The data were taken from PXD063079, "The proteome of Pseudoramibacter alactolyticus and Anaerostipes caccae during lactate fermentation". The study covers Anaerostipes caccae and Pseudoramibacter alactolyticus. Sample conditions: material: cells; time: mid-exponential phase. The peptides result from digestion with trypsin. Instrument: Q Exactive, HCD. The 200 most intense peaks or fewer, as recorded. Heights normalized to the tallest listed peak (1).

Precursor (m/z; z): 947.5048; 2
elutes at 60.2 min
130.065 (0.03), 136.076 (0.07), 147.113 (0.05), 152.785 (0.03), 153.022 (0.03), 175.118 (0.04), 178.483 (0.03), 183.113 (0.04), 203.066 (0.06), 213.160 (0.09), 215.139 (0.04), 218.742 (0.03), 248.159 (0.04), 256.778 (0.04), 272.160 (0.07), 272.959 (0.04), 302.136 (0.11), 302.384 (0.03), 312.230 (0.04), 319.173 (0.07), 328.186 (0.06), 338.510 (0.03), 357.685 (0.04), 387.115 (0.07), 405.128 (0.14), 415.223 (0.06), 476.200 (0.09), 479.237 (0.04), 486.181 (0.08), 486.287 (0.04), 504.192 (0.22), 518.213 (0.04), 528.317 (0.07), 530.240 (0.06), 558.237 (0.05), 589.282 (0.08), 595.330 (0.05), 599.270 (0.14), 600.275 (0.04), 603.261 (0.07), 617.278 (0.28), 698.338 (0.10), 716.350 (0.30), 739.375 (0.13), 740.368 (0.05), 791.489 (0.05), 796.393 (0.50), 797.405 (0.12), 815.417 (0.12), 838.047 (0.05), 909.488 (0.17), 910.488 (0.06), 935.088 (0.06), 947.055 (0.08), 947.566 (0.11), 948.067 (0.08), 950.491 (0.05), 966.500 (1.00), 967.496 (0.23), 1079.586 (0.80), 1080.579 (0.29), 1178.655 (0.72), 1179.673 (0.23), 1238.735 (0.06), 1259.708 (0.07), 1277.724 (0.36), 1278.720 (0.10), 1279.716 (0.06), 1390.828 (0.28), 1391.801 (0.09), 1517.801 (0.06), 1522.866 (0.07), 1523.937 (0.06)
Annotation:
136.076  Imm-Y
175.118  y1
203.066  b2
213.160  int VL
302.136  int SDV
312.230  int VLV
319.173  y3
328.186  int DVL
387.115  b4-H2O
405.128  b4
415.223  y4-NH3
476.200  a5
486.181  b5-H2O
504.192  b5
589.282  a6
595.330  y5
599.270  b6-H2O
600.275  b6-H2O M+1
617.278  b6
698.338  b7-H2O
716.350  b7
739.375  y7
796.393  y8
815.417  b8
909.488  y9
910.488  y9 M+1
966.500  y10
967.496  y10 M+1
1079.586  y11
1178.655  y12
1259.708  y13-H2O
1277.724  y13
1278.720  y13 M+1
1279.716  y13 M+2
1390.828  y14
Proposed sequence: SDSDVLVVIGIGGSYLGSR
Estimated confidence: 0.99
Modifications: none
Calculated mass: 1892.9844 Da
Backbone bonds with an ion: 13 of 18
Taxon: Anaerostipes caccae
Measured neutral mass: 1892.995 Da